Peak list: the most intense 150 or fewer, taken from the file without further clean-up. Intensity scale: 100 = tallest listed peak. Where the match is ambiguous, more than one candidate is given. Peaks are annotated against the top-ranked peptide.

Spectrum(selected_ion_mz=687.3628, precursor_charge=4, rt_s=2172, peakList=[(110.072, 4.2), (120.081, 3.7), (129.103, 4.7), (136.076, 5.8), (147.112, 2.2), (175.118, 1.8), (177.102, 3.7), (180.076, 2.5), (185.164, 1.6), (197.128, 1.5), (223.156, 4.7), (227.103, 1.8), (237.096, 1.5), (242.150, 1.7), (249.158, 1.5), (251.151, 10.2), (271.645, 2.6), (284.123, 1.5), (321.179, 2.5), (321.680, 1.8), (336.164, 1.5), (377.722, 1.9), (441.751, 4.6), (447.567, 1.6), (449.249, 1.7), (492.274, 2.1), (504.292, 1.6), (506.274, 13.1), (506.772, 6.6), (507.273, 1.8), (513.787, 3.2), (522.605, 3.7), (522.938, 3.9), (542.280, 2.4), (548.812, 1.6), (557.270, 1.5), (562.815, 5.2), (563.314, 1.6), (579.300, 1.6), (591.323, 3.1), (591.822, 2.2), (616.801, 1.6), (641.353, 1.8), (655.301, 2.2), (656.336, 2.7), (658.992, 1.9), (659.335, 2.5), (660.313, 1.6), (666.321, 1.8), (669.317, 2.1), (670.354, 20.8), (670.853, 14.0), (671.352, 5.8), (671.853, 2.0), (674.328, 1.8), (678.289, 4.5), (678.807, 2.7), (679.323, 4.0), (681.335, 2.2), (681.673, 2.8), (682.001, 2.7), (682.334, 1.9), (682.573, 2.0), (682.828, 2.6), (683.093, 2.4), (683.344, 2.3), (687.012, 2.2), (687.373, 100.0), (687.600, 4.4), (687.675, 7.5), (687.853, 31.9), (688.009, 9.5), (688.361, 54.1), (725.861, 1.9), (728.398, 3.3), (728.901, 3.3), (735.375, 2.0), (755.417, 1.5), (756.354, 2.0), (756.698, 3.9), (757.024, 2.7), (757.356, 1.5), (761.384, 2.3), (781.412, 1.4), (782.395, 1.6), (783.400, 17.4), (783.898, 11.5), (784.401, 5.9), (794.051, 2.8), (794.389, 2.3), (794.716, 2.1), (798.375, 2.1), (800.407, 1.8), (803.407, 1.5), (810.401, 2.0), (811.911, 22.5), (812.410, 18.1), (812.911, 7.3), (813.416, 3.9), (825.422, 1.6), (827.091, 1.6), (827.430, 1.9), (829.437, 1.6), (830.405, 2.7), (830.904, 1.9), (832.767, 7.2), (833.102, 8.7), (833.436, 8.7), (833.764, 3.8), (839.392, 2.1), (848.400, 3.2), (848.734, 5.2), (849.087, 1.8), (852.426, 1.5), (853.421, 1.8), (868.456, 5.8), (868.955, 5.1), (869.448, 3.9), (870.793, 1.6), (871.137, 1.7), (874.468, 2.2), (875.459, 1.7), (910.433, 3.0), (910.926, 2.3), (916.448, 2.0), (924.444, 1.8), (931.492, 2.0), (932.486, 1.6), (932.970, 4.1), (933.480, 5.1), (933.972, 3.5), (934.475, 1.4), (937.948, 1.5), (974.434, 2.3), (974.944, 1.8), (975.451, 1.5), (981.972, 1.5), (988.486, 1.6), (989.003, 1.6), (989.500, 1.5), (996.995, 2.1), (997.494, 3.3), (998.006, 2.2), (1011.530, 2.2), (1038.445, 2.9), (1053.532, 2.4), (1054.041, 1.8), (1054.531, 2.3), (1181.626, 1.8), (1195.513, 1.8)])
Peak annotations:
ion	m/z
y1	175.118
y9²⁺	513.787
y12²⁺	670.354
y14²⁺	783.400
y14³⁺	522.605
y15²⁺	811.911
y16²⁺	868.456
y16³⁺	579.300
y17²⁺	932.970
y18²⁺	996.995
y19²⁺	1053.532
y21³⁺	781.412
y22³⁺	800.407
y23³⁺	832.767
b2	251.151
b5	542.280
b5²⁺	271.645
b6	641.353
b6²⁺	321.179
b7²⁺	377.722
b8²⁺	441.751
b9	1011.530
b9²⁺	506.274
b10²⁺	562.815
b11	1181.626
b11²⁺	591.323
y13-H2O²⁺	725.861
y15-NH3²⁺	803.407
y17-NH3²⁺	924.444
y18-NH3²⁺	988.486
b16-NH3²⁺	852.426
a2	223.156
p-NH3⁴⁺	683.093
int(PE)	227.103
int(LQ)	242.150
int(GPE)	284.123
int(PGHVL)	504.292
imm H	110.072
b6²⁺ M+1	321.680
b9²⁺ M+1	506.772
b9²⁺ M+2	507.273
y14³⁺ M+1	522.938
b10²⁺ M+1	563.314
b11²⁺ M+1	591.822
y12²⁺ M+1	670.853
y12²⁺ M+2	671.352
y12²⁺ M+3	671.853
p-NH3⁴⁺ M+1	683.344
y14²⁺ M+1	783.898
y14²⁺ M+2	784.401
y15²⁺ M+1	812.410
y15²⁺ M+2	812.911
y15²⁺ M+3	813.416
y23³⁺ M+1	833.102
y23³⁺ M+2	833.436
y23³⁺ M+3	833.764
y16²⁺ M+1	868.955
y18²⁺ M+1	997.494
y19²⁺ M+1	1054.041
Candidate: HLPGHVLQELGPEPSEPEGVREALR
How sure: 0.99
Mods: none
Formula: C120H192N36O38
Calculated mass: 2745.4198 Da
Mass error: +0.8 ppm
Matched intensity: 42%
Residues the ladder does not order: H1-L2, P12-E13, P14-E16, P17-L24

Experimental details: Recorded for this sample: run type: standard. Fragmentation mode: HCD. The peptides are synthetic standards.